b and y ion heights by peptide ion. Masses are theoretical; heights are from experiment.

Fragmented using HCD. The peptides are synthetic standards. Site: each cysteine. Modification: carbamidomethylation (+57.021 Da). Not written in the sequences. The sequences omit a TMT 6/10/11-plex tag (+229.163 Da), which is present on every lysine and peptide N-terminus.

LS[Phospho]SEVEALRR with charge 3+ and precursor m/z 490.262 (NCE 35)
175.12 = 819 y1
222.66 = 30 y3^2
258.17 = 949 y4^2
322.70 = 180 y5^2
331.22 = 70 y2
343.25 = 180 b1
372.23 = 999 y6^2
436.75 = 80 y7^2
444.30 = 100 y3
480.27 = 320 y8^2
597.28 = 40 b3
644.38 = 180 y5
647.83 = 50 b9^2
726.33 = 230 b4
743.45 = 60 y6
825.40 = 60 b5
954.44 = 50 b6

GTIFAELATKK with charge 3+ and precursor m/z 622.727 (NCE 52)
287.19 = 370 b1
376.28 = 370 y1
388.24 = 999 b2
417.79 = 20 y3^2
453.31 = 20 y4^2
501.32 = 689 b3
648.39 = 490 b4
719.43 = 270 b5
733.53 = 50 y2
834.58 = 20 y3
848.47 = 300 b6
905.62 = 30 y4
961.56 = 60 b7
1018.70 = 20 y5
1032.59 = 20 b8

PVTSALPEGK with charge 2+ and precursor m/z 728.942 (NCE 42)
327.22 = 50 b1
376.28 = 150 y1
426.29 = 360 b2
433.30 = 490 y2
527.34 = 220 b3
562.34 = 80 y3
614.37 = 460 b4
659.39 = 999 y4
685.41 = 619 b5
772.48 = 140 y5
798.49 = 250 b6
843.51 = 50 y6
930.55 = 60 y7
1024.59 = 20 b8
1031.59 = 50 y8
1130.66 = 10 y9

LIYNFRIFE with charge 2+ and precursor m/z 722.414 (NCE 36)
343.25 = 819 b1
456.34 = 529 b2
564.31 = 70 y4
619.40 = 370 b3
711.38 = 120 y5
733.44 = 919 b4
825.43 = 210 y6
880.51 = 999 b5
988.49 = 579 y7
1036.61 = 150 b6
1101.57 = 789 y8
1149.70 = 40 b7

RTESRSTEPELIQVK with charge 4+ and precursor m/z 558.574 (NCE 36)
238.18 = 10 y2^2
302.21 = 20 y3^2
376.28 = 599 y1
386.27 = 20 b1
392.88 = 50 b8^3
425.23 = 60 b9^3
430.25 = 10 b5^2
468.24 = 470 b10^3
475.34 = 559 y2
505.94 = 310 b11^3
543.63 = 40 b12^3
588.81 = 120 b8^2
603.40 = 430 y3
616.36 = 20 b3
637.34 = 20 b9^2
701.86 = 999 b10^2
716.49 = 60 y4
758.40 = 480 b11^2
814.94 = 110 b12^2
878.97 = 40 b13^2

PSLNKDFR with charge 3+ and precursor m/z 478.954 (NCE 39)
175.12 = 150 y1
322.19 = 999 y2
414.26 = 70 b2
499.82 = 50 b5^2
527.34 = 40 b3
554.82 = 10 y7^2
557.34 = 829 b6^2
630.87 = 50 b7^2
641.38 = 60 b4

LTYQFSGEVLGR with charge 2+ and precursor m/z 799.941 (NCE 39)
175.12 = 579 y1
232.14 = 170 y2
343.25 = 879 b1
345.22 = 160 y3
444.29 = 999 y4
573.34 = 50 y5
607.37 = 300 b3
630.36 = 130 y6
717.39 = 230 y7
735.42 = 619 b4
864.46 = 390 y8
882.49 = 240 b5
969.52 = 120 b6
992.52 = 210 y9
1026.55 = 210 b7
1155.59 = 819 b8
1254.66 = 160 b9
1256.63 = 659 y11
1367.74 = 50 b10

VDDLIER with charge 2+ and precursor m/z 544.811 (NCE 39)
175.12 = 619 y1
304.16 = 70 y2
329.24 = 80 b1
417.25 = 40 y3
444.27 = 180 b2
530.33 = 410 y4
559.29 = 999 b3
645.36 = 220 y5
672.38 = 420 b4
760.38 = 80 y6
785.46 = 100 b5